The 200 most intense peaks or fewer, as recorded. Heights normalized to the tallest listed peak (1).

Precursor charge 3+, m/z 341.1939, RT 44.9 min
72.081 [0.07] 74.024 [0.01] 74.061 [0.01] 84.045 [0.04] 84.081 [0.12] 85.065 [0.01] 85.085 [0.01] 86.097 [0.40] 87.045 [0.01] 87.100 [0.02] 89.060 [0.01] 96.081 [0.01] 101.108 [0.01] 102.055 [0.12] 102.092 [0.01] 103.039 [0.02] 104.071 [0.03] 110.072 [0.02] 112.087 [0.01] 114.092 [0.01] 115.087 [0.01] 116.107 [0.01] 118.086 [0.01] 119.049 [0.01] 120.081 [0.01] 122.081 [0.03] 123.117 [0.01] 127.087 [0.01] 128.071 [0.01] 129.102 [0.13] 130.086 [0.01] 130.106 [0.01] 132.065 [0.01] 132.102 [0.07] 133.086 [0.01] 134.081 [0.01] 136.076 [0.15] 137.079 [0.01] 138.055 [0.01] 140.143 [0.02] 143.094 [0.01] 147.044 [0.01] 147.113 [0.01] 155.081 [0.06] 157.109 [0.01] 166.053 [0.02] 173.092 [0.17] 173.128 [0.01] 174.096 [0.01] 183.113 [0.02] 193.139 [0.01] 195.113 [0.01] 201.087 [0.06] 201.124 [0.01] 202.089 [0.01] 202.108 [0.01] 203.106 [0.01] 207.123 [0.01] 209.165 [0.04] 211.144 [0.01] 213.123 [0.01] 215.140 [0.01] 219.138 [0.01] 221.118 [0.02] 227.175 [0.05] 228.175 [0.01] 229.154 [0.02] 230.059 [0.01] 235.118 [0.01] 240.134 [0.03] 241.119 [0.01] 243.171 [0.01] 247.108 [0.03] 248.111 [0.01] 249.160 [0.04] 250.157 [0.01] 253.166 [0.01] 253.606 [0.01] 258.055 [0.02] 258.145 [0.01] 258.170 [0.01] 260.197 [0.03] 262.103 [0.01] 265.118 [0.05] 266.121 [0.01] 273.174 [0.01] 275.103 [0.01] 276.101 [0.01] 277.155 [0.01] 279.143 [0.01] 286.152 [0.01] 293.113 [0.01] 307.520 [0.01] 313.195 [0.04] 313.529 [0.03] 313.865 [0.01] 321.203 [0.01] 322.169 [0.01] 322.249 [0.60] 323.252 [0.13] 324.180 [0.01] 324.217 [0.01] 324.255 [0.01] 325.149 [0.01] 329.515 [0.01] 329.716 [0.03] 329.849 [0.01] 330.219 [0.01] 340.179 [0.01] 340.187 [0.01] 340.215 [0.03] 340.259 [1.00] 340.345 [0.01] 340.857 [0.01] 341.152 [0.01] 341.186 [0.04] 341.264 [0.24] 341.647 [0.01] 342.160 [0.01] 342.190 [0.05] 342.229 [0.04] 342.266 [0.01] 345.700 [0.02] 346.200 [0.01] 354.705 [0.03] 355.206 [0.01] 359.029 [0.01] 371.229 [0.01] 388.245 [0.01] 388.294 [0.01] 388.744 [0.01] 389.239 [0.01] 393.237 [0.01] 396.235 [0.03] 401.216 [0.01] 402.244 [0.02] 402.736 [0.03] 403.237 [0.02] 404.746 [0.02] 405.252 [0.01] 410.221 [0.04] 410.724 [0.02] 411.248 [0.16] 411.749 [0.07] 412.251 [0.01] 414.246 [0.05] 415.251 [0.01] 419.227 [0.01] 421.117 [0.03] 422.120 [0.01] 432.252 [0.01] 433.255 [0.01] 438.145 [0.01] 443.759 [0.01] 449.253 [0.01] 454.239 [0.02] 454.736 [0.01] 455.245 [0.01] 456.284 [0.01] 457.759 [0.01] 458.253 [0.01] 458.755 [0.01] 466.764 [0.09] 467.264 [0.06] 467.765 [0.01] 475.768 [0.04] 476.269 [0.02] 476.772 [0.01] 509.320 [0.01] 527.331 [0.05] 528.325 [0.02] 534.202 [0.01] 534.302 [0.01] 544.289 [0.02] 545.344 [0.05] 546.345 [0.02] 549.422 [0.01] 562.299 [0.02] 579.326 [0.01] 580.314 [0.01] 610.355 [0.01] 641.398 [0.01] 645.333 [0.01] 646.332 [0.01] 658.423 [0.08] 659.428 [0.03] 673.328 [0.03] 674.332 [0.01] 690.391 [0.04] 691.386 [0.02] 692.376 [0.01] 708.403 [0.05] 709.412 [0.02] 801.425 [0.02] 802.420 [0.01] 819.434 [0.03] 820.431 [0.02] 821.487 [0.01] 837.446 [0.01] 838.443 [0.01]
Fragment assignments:
84.045  E-H2O immonium
84.081  K-NH3 immonium
85.085  K-NH3 immonium iso1
86.097  L/I immonium
87.100  L/I immonium iso1
101.108  K immonium
102.055  E immonium
112.087  R-NH3 immonium
114.092  y1-H2O
132.102  y1
136.076  Y immonium
137.079  Y immonium iso1
173.092  a2
174.096  a2 iso1
201.087  b2
202.089  b2 iso1
243.171  y2-NH3
260.197  y2
273.174  y4 2+
321.203  y5-NH3 2+
329.716  y5 2+
330.219  y5 2+ iso1
371.229  y3-H2O
389.239  y3
396.235  int. REK-H2O
402.244  y6-H2O 2+
402.736  y6-NH3 2+
403.237  y6-NH3 2+ iso1
411.248  y6 2+
411.749  y6 2+ iso1
412.251  y6 2+ iso2
414.246  int. REK
415.251  int. REK iso1
433.255  int. YLR
466.764  y7-H2O 2+
467.264  y7-H2O 2+ iso1
467.765  y7-H2O 2+ iso2
475.768  y7 2+
476.269  y7 2+ iso1
476.772  y7 2+ iso2
527.331  y4-H2O
545.344  y4
546.345  y4 iso1
562.299  int. EYLR
641.398  y5-NH3
658.423  y5
659.428  y5 iso1
821.487  y6
Peptide matches:
  AEYLREKL, probability 99%
Mods: none; Formula: C46H76N12O14; Mass error: -0.5 ppm; Explained intensity: 34%; Protein's organism: Homo sapiens; Neutral mass: 1020.560 Da; Order not fixed by the main ion series: none

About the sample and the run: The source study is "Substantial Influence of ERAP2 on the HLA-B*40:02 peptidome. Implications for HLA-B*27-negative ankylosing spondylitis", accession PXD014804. The material is from Homo sapiens. Was there a digestion step? No, the peptides were measured without protease treatment. Tandem mass spectra were obtained on Q Exactive by means of HCD fragmentation.